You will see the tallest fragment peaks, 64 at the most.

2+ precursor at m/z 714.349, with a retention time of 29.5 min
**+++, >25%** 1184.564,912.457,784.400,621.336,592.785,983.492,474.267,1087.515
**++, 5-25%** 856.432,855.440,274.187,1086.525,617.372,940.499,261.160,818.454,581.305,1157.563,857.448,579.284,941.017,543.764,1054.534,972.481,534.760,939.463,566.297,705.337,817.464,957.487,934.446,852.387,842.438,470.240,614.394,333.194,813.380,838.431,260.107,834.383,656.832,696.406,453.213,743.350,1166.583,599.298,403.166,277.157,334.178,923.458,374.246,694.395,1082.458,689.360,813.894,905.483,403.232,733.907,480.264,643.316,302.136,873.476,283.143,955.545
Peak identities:
  333.19 y2 +WK
  480.26 y3 +F
  581.31 y4 +T
  694.40 y5 +L
  857.45 y6 +Y
  972.48 y7 +D
  1087.52 y8 +D
  1184.56 y9 +P
  592.79 y9^2+
  656.83 y10^2+ +K
  705.34 precursor-H2O^2+
Matches:
* DKPDDYLTFWK (confidence 99%)
Molecular formula: C68H94N14O20
Theoretical neutral mass: 1426.6769 Da
Matched intensity: 24%
Cleavages seen: 9 of 10
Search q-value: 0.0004
Taxon: Myxococcus xanthus
Likely co-fragmented peptide: YANLHGSITEAAGAYFAEVR (3+, m/z 714.02): y2 274.19, y3 403.23, y4 474.27, b5 599.30, y5 621.34, b7 743.35, y6 784.40, y7 855.44, b8 856.43, y8 912.46, b9 957.49, y9 983.49, y10 1054.53, b10 1086.53, b11 1157.56

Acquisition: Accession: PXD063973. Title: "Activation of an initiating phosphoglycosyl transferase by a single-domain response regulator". Sample source (organism): Myxococcus xanthus DK 1622. The sample: strain: DK1622 background; material: cells. Protein cleavage by trypsin. MS/MS on Orbitrap Exploris 480, fragmentation by HCD.